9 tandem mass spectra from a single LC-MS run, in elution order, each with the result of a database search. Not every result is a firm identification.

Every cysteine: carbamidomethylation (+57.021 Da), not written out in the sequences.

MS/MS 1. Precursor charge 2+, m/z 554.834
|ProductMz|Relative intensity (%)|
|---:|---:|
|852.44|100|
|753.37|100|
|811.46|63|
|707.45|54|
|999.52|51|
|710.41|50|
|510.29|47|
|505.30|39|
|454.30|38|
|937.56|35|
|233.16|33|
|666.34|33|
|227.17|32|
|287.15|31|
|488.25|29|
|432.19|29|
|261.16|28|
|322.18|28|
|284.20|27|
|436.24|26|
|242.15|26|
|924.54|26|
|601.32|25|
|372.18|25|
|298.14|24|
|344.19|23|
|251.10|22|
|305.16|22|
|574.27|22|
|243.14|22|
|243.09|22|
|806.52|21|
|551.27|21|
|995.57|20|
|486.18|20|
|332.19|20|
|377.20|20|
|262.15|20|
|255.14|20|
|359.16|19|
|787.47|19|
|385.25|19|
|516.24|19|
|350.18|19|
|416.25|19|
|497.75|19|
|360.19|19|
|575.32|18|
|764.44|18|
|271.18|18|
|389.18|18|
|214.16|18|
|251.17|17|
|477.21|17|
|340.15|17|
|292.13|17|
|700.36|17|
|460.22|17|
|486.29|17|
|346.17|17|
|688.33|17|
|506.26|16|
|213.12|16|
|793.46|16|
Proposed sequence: IALTSLSYLK
Match probability: 90%
Elemental formula: C52H89N11O15; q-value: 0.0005
Peaks accounted for: 811.46 = y(7)+, 710.41 = y(6)+, 510.29 = y(4)+, 924.54 = y(8)+, 995.57 = y(9)+, 486.29 = b(5)+

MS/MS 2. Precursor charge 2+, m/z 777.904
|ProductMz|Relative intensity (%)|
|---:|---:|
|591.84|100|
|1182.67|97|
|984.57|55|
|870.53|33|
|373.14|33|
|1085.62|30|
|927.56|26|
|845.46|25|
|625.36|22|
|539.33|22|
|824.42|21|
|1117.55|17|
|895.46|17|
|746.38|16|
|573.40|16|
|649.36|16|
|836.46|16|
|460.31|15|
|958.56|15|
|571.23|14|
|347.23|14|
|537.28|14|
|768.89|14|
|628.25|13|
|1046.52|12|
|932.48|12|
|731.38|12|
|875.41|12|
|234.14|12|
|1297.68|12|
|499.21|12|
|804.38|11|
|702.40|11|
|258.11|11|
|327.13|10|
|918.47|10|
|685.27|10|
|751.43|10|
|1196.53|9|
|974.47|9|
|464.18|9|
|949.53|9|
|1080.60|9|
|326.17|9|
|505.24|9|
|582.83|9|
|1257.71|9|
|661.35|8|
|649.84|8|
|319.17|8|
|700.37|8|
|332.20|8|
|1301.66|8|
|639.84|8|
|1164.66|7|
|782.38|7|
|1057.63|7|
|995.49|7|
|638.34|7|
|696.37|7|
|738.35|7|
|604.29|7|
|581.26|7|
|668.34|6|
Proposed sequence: GEADPTGGPEALLLSK
Match probability: 99%
Elemental formula: C67H111N17O25; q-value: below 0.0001
Peaks accounted for: 591.84 = y(12)++, 1182.67 = y(12)+, 984.57 = y(10)+, 870.53 = y(8)+, 373.14 = b(4)+, 1085.62 = y(11)+, 927.56 = y(9)+, 573.40 = y(5)+, 649.36 = y(13)++, 460.31 = y(4)+, 571.23 = b(6)+, 347.23 = y(3)+, 768.89 = prec-H2O++, 628.25 = b(7)+, 234.14 = y(2)+, 1297.68 = y(13)+, 258.11 = b(3)+, 685.27 = b(8)+, 582.83 = y(12)-H2O++, 1164.66 = y(12)-H2O+

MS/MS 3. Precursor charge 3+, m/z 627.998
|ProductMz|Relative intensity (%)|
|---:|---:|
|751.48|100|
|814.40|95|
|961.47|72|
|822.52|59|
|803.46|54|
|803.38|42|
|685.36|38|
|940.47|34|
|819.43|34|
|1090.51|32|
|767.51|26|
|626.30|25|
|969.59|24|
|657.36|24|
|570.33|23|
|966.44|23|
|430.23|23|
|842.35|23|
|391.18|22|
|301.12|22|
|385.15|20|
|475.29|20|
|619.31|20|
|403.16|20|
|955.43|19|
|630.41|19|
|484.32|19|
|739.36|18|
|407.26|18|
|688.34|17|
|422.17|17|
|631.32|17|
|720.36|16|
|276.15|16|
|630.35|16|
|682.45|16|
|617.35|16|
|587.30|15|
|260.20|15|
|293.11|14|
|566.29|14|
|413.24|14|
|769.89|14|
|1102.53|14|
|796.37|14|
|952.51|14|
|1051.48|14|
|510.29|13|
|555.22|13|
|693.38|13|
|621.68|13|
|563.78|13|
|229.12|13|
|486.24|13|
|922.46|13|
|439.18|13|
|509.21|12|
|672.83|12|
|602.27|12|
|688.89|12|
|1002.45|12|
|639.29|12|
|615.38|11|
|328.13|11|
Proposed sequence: KSEEISEYLSQITNLK
Match probability: 90%
Elemental formula: C82H136N20O30; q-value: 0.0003
Peaks accounted for: 803.46 = y(7)+, 803.38 = b(7)+, 966.44 = b(8)+, 475.29 = y(4)+, 587.30 = b(5)+, 260.20 = y(2)+
Probable co-eluting peptide: KLVVLEAWADHLIDEK/3 at m/z 627.02, with 276.15 = y(2)+, 391.18 = y(3)+, 617.35 = y(5)+, 682.45 = b(6)+, 940.47 = y(8)+

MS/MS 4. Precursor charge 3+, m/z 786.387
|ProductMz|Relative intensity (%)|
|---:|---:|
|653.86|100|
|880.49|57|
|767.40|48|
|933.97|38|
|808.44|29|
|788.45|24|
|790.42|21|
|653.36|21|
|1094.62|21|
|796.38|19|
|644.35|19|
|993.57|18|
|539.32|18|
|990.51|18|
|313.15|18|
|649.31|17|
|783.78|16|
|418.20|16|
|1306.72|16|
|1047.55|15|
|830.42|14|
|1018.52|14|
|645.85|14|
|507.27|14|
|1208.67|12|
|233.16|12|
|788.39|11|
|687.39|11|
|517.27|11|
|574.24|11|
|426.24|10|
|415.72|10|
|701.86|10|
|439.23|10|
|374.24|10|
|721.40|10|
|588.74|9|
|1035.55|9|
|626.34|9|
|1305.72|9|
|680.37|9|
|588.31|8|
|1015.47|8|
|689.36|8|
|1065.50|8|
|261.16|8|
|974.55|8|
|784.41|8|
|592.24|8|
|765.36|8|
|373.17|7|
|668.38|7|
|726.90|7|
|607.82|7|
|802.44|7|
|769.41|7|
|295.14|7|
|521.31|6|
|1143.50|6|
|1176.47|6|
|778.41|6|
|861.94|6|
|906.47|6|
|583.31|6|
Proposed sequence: AAGGSETPWGQTPVTDLTAVGEGR
Match probability: 90%
Elemental formula: C100H157N29O37; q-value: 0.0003
Peaks accounted for: 933.97 = y(18)-H2O++, 418.20 = y(4)+, 1018.52 = y(10)+, 517.27 = y(5)+, 574.24 = b(7)+, 588.31 = y(6)+, 689.36 = y(7)+, 607.82 = y(12)++, 802.44 = y(8)+, 1143.50 = b(12)+

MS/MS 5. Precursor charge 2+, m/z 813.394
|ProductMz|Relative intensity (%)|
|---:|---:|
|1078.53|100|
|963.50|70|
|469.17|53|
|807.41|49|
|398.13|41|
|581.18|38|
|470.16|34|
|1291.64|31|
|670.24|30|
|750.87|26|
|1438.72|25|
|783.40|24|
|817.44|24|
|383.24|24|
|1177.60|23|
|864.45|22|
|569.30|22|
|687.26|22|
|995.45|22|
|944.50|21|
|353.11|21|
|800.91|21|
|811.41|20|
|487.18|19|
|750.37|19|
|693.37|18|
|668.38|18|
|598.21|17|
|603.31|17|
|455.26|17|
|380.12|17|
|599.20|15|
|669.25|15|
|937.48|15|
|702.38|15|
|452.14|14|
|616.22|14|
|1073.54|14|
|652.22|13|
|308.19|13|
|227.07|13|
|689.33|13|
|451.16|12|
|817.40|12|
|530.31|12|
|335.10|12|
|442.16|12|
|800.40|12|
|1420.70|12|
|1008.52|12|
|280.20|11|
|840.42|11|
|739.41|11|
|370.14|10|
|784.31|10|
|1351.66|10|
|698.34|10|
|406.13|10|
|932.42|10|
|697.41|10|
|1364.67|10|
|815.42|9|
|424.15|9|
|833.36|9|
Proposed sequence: FQNYEELVAELDR
Match probability: 90%
Elemental formula: C72H108N18O25; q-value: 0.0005
Peaks accounted for: 944.50 = y(8)+, 603.31 = y(5)+, 702.38 = y(6)+, 1073.54 = y(9)+

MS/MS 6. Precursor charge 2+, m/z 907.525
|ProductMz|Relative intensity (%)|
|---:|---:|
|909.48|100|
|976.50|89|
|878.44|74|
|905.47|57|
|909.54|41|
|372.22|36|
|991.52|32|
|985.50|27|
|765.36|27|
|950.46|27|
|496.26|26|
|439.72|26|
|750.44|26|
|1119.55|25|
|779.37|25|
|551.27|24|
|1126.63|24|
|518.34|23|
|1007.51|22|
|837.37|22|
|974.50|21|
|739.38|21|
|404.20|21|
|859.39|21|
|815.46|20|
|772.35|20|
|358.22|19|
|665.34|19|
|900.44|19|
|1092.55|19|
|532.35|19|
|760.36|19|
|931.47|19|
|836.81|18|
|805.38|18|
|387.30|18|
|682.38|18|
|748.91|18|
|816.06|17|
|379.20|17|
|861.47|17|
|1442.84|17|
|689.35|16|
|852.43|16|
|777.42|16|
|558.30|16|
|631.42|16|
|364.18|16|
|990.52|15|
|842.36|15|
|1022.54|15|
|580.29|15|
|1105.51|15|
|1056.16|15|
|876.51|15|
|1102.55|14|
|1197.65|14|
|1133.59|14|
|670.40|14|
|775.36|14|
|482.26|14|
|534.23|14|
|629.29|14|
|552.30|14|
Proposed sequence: AIEPEEILHALLLPGAK
Match probability: 60%
Peaks accounted for: 372.22 = y(4)+, 815.46 = y(15)++, 1442.84 = b(13)+

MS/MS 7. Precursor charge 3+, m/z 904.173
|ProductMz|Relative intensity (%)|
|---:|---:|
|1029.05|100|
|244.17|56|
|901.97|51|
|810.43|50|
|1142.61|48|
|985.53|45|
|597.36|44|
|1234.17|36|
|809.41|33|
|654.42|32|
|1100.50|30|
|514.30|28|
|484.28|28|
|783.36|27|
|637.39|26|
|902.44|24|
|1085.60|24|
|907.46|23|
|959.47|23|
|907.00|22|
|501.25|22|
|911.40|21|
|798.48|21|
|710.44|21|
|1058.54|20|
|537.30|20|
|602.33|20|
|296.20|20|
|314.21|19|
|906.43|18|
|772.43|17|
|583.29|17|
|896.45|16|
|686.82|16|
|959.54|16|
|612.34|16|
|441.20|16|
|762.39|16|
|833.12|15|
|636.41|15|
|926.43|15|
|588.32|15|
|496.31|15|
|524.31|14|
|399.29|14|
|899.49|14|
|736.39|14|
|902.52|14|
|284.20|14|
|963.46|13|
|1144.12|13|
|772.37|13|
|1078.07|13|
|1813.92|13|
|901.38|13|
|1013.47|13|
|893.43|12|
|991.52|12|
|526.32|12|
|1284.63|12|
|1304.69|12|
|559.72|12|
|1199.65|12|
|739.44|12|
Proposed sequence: LTVLNLSQQSDIVDLLGGFKPIDPK
Match probability: 90%
Elemental formula: C123H204N30O38; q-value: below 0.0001
Peaks accounted for: 1029.05 = y(19)++, 244.17 = y(2)+, 1142.61 = y(21)++, 985.53 = y(18)++, 1234.17 = b(23)++, 654.42 = b(6)+, 637.39 = b(6)-NH3+, 1085.60 = y(20)++, 296.20 = b(3)-H2O+, 314.21 = b(3)+, 636.41 = b(6)-H2O+, 524.31 = b(5)-NH3+, 284.20 = LLG internal

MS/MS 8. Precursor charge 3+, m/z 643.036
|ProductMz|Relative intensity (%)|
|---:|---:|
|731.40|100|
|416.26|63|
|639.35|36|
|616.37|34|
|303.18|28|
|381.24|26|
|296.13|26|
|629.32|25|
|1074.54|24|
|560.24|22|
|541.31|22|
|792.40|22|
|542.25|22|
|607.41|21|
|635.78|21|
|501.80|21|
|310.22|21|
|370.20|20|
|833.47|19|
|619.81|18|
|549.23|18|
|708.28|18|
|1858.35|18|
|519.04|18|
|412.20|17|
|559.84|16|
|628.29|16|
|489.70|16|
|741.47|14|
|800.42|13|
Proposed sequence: LAPVIIFVDEVDSLLGAR
Match probability: 90%
Elemental formula: C89H147N21O26; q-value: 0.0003
Peaks accounted for: 731.40 = y(7)+, 416.26 = y(4)+, 616.37 = y(6)+, 303.18 = y(3)+, 381.24 = b(4)+, 1074.54 = y(10)+, 607.41 = b(6)+

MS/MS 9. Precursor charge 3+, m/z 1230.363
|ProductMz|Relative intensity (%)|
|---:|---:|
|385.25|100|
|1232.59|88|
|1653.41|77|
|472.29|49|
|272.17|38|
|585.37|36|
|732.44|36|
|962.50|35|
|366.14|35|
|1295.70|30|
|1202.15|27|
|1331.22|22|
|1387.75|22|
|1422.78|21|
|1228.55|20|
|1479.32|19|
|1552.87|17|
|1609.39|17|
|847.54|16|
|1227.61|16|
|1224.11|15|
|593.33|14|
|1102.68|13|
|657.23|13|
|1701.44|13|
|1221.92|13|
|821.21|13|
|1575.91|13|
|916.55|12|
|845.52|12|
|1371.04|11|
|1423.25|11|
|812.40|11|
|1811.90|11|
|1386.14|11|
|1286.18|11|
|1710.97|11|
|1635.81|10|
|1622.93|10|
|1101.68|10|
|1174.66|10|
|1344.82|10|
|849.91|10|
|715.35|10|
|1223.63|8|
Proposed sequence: YSIVADHQSQEVTPAAILPLVIGVSAIALFLSIPR
Match probability: 90%
Elemental formula: C171H278N42O48; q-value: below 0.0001
Peaks accounted for: 385.25 = y(3)+, 472.29 = y(4)+, 272.17 = y(2)+, 585.37 = y(5)+, 732.44 = y(6)+, 962.50 = b(18)++, 1202.15 = b(23)++, 1422.78 = b(28)++, 1479.32 = b(29)++, 1552.87 = b(30)++, 1609.39 = b(31)++, 916.55 = y(8)+, 845.52 = y(7)+, 1286.18 = b(25)-H2O++, 1710.97 = y(33)-H2O++, 1344.82 = y(26)++

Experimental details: This one is from Arabidopsis thaliana. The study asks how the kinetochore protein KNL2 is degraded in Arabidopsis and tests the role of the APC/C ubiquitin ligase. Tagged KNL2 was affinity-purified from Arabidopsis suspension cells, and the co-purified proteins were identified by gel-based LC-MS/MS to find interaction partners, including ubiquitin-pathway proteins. Sample conditions: extract: IgG bead affinity purification, in-gel tryptic digest. Protein digestion was performed with trypsin. Acquisition was done on maXis.